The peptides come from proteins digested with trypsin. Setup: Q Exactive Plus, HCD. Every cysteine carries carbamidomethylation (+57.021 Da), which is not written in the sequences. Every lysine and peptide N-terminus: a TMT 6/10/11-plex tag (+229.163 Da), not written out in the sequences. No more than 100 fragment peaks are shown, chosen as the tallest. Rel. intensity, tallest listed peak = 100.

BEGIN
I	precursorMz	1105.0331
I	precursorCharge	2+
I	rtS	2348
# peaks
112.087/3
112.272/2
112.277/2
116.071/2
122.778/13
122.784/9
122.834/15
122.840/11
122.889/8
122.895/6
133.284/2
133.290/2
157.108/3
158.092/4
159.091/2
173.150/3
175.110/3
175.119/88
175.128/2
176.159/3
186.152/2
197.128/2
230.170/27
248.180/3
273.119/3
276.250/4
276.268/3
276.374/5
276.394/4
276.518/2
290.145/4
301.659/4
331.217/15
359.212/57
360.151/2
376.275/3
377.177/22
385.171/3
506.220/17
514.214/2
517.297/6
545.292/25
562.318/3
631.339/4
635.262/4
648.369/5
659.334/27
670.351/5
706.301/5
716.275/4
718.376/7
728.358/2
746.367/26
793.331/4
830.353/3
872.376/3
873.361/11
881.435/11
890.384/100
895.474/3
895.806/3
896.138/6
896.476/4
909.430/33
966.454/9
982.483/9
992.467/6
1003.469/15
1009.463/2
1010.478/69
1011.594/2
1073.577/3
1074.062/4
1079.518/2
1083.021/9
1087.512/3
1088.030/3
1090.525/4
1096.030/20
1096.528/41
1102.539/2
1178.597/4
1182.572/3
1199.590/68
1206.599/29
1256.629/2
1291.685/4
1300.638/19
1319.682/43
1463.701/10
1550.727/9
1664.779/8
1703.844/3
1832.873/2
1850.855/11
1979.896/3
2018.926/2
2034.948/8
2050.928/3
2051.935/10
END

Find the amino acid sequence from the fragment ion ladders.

The precursor sits at m/z 1105.0331 with charge 2+, so the neutral mass is 2208.052 Da.

y ladder as read from the C-terminus, with water plus a proton (19.018) as the base:
y1 175.119: +156.101 = R
y2 290.145: +115.026 = D
y3 377.177: +87.032 = S
y4 506.220: +129.043 = E
y5 635.262: +129.042 = E
y6 706.301: +71.039 = A
y7 793.331: +87.030 = S
y8 890.384: +97.053 = P
y9 1003.469: +113.085 = L/I
y10 1102.539: +99.070 = V
y11 1199.590: +97.051 = P
y12 1300.638: +101.048 = T
y13 1463.701: +163.063 = Y
y14 1550.727: +87.026 = S
y15 1664.779: +114.052 = N
y16 1850.855: +186.076 = W
From the last y ion to the intact peptide (MH+): 358.20 = E with the terminal +229.16

The b series goes from the N-terminus, and its starting value is a proton (1.007):
b1 359.212: +358.205 = E with the terminal +229.16
b2 545.292: +186.080 = W
b3 659.334: +114.042 = N
b4 746.367: +87.033 = S
b5 909.430: +163.063 = Y
b6 1010.478: +101.048 = T
b8 1206.599: +196.121 = a mass that would fit P + V
b9 1319.682: +113.083 = L/I
b ion 1703.844: +384.162 = residues left unassigned
b ion 2034.948: +331.104 = residues left unassigned
From: last b ion; to: whole peptide (MH+ - H2O); difference: 156.10 = R

Record: peptide EWNSYTPVIPSAEESDR, matched; mass 2208.054 Da, calculated. The ladders do not distinguish L from I.

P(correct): 99%
Fragment assignments:
Imm-R-NH3: 112.09
y1-H2O: 157.11
y1-NH3: 158.09
Imm-W: 159.09
y1: 175.12
internal PV: 197.13
cleaved tag: 230.17
y2-NH3: 273.12
y2: 290.15
a1: 331.22
b1: 359.21
y3-NH3: 360.15
y3: 377.18
internal PSAE: 385.17
y4: 506.22
internal PSAEE: 514.21
a2: 517.30
b2: 545.29
a3: 631.34
y5: 635.26
b3: 659.33
y6: 706.30
a4: 718.38
b4-H2O: 728.36
b4: 746.37
y7: 793.33
y8-H2O: 872.38
y8-NH3: 873.36
a5: 881.44
y8: 890.38
b5: 909.43
a6: 982.48
b6-H2O: 992.47
y9: 1003.47
b6: 1010.48
parent-H2O^2: 1096.03
parent-NH3^2: 1096.53
y10: 1102.54
a8: 1178.60
y11-NH3: 1182.57
y11: 1199.59
b8: 1206.60
a9: 1291.69
y12: 1300.64
b9: 1319.68
y13: 1463.70
y14: 1550.73
y15: 1664.78
b13: 1703.84
y16: 1850.86
b16: 2034.95